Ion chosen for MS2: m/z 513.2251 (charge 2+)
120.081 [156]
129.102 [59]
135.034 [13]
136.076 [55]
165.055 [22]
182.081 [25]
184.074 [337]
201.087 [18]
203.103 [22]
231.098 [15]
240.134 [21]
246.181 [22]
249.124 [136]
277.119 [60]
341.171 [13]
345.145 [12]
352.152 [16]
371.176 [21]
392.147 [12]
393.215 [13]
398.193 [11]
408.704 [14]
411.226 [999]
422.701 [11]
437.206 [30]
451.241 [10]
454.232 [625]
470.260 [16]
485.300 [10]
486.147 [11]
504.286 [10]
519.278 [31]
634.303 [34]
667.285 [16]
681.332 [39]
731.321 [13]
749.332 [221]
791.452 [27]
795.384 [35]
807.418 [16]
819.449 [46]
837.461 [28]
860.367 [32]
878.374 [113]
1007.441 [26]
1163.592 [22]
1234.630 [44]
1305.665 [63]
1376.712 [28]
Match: FEDDGSEKV (0.90); else FEDDDGSLK (0.10)
Different peptides fit this precursor.
Modifications: none
Theoretical neutral mass: 1024.4349 Da
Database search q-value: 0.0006
From protein: 17S U2 SnRNP complex component HTATSF1 (HTATSF1, O43719)
Measured neutral mass: 1024.436 Da
Order not shown by the fragments: G5-E7, K8-V9
Annotated peaks for the first candidate:
ion	m/z
y2	246.181
y5	519.278
y6	634.303
y7	749.332
y8	878.374
b2	277.119
b3	392.147
y7-H2O	731.321
y8-H2O	860.367
a2	249.124
imm F	120.081

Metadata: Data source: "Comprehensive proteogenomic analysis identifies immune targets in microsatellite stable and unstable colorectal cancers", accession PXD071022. Biological source: Homo sapiens. Experimental condition: material: primary tumor tissue (large intestine); clinical group: mucinous adenocarcinoma; extract: HLA class I peptides (W6/32 immunoprecipitation). Note that the peptides were measured with no protease digestion. Instrument used: Orbitrap Ascend.